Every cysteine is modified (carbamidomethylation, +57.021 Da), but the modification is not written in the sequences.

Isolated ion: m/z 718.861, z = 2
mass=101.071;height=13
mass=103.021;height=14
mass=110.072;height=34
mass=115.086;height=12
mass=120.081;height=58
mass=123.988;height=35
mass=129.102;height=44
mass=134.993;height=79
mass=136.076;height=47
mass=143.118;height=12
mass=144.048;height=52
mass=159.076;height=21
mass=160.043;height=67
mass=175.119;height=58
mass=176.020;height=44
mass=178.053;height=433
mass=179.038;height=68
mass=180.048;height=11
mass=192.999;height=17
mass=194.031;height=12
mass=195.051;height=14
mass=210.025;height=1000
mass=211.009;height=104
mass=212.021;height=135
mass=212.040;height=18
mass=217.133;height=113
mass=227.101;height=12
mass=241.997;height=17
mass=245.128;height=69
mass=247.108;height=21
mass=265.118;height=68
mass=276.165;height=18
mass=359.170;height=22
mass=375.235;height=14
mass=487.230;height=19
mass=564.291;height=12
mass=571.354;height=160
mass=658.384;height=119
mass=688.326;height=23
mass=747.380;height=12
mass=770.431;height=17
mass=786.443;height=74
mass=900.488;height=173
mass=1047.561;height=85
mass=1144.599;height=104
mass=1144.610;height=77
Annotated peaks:
y1 +R	175.119
y2 +T	276.165
y3 +V	375.235
y5 +PV	571.354
y6 +S	658.384
y7 +Q	786.443
y8 +N	900.488
y9 +F	1047.561
y10 +P	1144.610
y10-NH3++	564.291
a2	265.118
int(PFN)	359.170
int(PFNQ)	487.230
imm Q	101.071
imm F	120.081
imm Y	136.076
Ranked matches: {"EYPFNQSPVVTR": "99%"}
Theoretical neutral mass: 1435.7096 Da; Intensity explained: 28%; Backbone bonds with an ion: 9 of 11; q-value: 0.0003; Species: Homo sapiens; Termini: one end was not made by the enzyme; Residues whose order the peaks leave open: E1-Y2, P8-V9

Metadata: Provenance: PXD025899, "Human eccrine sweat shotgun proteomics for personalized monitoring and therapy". organism=Homo sapiens. Recorded for this sample: material: eccrine sweat; clinical group: healthy. Protease: trypsin. Spectra were acquired on Q Exactive Plus. The peak lists were processed by MaxQuant, which moves fragments of known charge to their 1+ m/z.